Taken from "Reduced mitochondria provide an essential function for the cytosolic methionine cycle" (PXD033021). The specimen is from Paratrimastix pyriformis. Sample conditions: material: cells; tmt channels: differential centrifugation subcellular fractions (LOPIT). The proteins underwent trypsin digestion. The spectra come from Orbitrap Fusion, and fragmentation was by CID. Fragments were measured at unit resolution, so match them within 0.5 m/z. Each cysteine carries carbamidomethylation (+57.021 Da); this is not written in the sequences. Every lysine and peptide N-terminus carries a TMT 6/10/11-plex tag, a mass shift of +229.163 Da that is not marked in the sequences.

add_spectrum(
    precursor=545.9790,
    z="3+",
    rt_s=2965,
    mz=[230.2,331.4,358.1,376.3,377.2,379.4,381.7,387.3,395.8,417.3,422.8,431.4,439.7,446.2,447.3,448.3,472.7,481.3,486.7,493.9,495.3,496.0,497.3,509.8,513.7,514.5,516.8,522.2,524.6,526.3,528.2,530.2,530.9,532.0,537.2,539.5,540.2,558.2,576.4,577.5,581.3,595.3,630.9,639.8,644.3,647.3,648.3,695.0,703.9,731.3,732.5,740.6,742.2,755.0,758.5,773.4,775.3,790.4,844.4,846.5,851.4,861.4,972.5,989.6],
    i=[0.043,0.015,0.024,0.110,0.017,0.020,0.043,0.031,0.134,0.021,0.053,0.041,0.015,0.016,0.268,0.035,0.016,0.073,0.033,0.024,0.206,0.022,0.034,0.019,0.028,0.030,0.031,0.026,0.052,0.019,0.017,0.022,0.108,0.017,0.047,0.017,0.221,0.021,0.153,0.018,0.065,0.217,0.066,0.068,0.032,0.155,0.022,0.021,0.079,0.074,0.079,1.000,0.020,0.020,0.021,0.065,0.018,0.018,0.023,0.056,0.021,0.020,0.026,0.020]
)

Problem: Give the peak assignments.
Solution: 376.3 is y1, 377.2 is y1 isotope, 395.8 is b4 2+, 431.4 is b5 2+, 447.3 is y2, 448.3 is y2 isotope, 495.3 is b6 2+, 497.3 is b2-NH3, 514.5 is b2, 530.9 is b7 2+, 540.2 is precursor-H2O 3+, 576.4 is y3, 577.5 is y3 isotope, 595.3 is b8 2+, 639.8 is y9 2+, 644.3 is b3-NH3, 647.3 is y4, 648.3 is y4 isotope, 773.4 is b4-NH3, 790.4 is b4, 844.4 is b5-NH3, 846.5 is y6, 972.5 is b6-NH3, 989.6 is b6

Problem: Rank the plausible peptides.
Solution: QRFEAQAEAK
Conf.: 99%
Also possible: n/a

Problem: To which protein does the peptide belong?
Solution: Lysine--tRNA ligase (PAPYR_3512, A0ABQ8UMQ7), residues 524 to 533.

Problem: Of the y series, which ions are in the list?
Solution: y1, y2, y3, y4, y6 and y9.